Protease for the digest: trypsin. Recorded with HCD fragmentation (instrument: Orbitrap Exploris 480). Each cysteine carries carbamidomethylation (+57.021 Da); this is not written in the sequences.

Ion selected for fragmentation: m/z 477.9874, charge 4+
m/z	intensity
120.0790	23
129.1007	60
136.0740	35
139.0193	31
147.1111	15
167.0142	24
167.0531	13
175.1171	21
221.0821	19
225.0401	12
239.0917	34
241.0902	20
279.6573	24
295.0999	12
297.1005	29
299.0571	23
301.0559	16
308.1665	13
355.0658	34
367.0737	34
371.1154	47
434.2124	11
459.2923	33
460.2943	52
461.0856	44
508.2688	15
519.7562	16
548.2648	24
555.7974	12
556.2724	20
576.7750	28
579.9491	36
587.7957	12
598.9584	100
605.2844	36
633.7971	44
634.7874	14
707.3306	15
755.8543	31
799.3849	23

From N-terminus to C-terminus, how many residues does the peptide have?
Residue count: 19.

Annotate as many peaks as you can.
y1 +R	175.1171
y3 +VC	434.2124
y8^2	519.7562
y9^2 +G	548.2648
y10^2 +G	576.7750
y11^2 +G	605.2844
y12^2 +G	633.7971
y13^2 +F	707.3306
y14^2 +P	755.8543
y15^3 +R	556.2724
y16^3 +A	579.9491
y17^3 +G	598.9584
Imm-F	120.0790
Imm-Y	136.0740

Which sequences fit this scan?
GGGARPFGGGGGYRDIVCR
How sure: 99%

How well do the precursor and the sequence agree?
The calculated m/z equals 477.9866; accordingly, the error equals +1.7 ppm.